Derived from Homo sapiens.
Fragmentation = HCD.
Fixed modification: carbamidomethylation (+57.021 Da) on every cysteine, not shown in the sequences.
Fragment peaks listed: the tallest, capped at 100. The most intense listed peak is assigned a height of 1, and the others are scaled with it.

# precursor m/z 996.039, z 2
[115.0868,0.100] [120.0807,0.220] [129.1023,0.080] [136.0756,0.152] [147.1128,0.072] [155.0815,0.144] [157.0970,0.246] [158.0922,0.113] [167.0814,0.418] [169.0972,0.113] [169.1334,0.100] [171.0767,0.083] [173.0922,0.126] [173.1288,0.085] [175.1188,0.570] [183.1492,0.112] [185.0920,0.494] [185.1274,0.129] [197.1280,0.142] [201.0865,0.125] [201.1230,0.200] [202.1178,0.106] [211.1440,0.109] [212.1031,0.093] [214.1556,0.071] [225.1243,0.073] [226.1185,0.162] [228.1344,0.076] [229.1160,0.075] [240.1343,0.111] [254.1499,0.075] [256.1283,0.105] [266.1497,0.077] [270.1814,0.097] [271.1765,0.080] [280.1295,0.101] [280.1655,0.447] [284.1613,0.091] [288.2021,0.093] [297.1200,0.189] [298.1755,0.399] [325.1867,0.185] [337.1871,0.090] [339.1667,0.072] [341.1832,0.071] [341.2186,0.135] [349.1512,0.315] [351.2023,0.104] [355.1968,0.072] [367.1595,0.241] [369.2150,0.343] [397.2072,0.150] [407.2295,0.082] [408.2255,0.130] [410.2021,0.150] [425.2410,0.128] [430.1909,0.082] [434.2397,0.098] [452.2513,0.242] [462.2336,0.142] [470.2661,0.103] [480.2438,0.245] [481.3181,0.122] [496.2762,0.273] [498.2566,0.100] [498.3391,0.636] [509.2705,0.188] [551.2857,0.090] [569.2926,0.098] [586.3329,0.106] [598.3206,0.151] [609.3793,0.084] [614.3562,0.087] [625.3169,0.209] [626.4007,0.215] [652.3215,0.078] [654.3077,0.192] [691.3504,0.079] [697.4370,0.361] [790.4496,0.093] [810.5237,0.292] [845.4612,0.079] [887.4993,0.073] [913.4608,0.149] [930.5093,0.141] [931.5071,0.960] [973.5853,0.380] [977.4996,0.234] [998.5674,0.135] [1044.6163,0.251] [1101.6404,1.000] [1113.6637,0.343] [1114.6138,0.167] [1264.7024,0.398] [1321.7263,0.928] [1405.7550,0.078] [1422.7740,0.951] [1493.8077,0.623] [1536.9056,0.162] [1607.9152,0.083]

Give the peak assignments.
{"y1 +R": 175.1188, "y2 +L": 288.2021, "y4 +PL": 498.3391, "y5 +Q": 626.4007, "y6 +A": 697.4370, "y7 +L": 810.5237, "y8 +Y": 973.5853, "y9 +A": 1044.6163, "y10 +G": 1101.6404, "y11 +Y": 1264.7024, "y12 +G": 1321.7263, "y13 +T": 1422.7740, "y14 +A": 1493.8077, "y18++": 931.5071, "b2 +EA": 201.0865, "b5 +PSL": 498.2566, "b6 +A": 569.2926, "y1-NH3": 158.0922, "y2-NH3": 271.1765, "y4-NH3": 481.3181, "y13-NH3": 1405.7550, "b3-H2O": 280.1295, "b4-H2O": 367.1595, "b5-H2O": 480.2438, "b6-H2O": 551.2857, "a2": 173.0922, "int. PS-CO": 157.0970, "int. PS-H2O": 167.0814, "int. AP": 169.0972, "int. SL-CO": 173.1288, "int. PL-CO": 183.1492, "int. PS": 185.0920, "int. LA": 185.1274, "int. SL": 201.1230, "int. PL": 211.1440, "int. QP": 226.1185, "int. APS": 256.1283, "int. PSL-H2O": 280.1655, "int. PSL": 298.1755, "int. GYGA": 349.1512, "int. APSL": 369.2150, "Y immonium": 136.0756}

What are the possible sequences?
EAPSLATGYGAYLAQPLLR
Confidence in the match: very high, 99%

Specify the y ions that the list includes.
y1, y2, y4, y5, y6, y7, y8, y9, y10, y11, y12, y13, y14 and y18.

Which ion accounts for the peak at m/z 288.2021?
The peak at m/z 288.2021 comes from y2, that is, the last 2 residues (LR), charge 1+.

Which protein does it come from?
Proteasome subunit beta type-4 (PSMB4, P28070), residues 178 to 196.

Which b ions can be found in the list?
b2, b5 and b6.